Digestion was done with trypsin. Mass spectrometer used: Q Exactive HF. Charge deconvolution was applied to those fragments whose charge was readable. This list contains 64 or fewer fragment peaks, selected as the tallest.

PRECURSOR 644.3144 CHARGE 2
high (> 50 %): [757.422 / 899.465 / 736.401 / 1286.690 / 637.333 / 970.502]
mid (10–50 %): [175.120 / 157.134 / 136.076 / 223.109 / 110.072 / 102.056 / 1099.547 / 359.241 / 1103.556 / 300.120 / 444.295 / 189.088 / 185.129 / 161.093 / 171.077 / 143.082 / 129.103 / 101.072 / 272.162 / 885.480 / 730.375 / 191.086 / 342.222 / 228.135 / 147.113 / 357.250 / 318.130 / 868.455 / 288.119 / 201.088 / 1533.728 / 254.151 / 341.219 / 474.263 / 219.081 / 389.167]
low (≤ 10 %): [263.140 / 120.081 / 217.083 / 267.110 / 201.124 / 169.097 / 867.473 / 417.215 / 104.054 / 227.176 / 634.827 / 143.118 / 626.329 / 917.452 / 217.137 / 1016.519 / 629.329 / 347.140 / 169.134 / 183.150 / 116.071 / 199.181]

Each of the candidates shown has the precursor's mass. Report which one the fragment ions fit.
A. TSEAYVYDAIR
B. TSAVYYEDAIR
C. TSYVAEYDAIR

Choose A, TSEAYVYDAIR. Matches (b and y ions) = 10 for A, 5 for B and 6 for C.

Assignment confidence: near certain
Fragment annotation: y1+ +R = 175.120, y3+ +AI = 359.241, y5+ +YD = 637.333, y6+ +V = 736.401, y7+ +Y = 899.465, y8+ +A = 970.502, y9+ +E = 1099.547, b2+ +TS = 189.088, b3+ +E = 318.130, b4+ +A = 389.167, b2-H2O+ = 171.077, b3-H2O+ = 300.120, a2+ = 161.093, internal-SEA = 288.119, imm. E = 102.056, imm. Y = 136.076